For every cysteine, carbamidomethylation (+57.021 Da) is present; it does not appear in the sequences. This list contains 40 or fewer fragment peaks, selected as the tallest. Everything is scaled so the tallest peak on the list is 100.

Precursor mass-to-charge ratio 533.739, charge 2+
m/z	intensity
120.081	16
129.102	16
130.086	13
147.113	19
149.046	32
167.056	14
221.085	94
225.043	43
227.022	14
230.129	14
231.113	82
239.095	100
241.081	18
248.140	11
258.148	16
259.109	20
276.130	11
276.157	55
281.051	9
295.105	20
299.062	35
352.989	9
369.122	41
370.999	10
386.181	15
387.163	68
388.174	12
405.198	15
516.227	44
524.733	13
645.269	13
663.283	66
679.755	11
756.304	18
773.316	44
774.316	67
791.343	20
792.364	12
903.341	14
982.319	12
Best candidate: QFQEEEEK
Estimated confidence: 0.99
Molecular formula: C45H67N11O19 | Matched intensity: 48% | Bonds covered: 5 of 7 | Protein: Leucine-rich repeat- and IQ domain-containing protein 1 (LRRIQ1, Q96JM4) | Order taken from the database: Q1-F2
Fragment annotation:
| m/z | ion |
|---|---|
| 387.163 | b3-NH3 |
| 774.316 | y6-NH3 |
| 663.283 | y5 |
| 276.157 | y2 |
| 516.227 | y4-H2O |
| 773.316 | b6-H2O |
| 791.343 | y6 |
| 259.109 | b2-NH3 |
| 147.113 | y1 |
| 258.148 | y2-H2O |
| 120.081 | F immonium |
| 129.102 | y1-H2O |
| 405.198 | y3 |
| 386.181 | b3-H2O |
| 903.341 | b7-NH3 |
| 645.269 | y5-H2O |
| 130.086 | y1-NH3 |
| 524.733 | p-H2O++ |
| 388.174 | y3-NH3 |
| 248.140 | a2 |

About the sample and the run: The sample comes from Homo sapiens. The protease used was trypsin. Precursors were fragmented using HCD.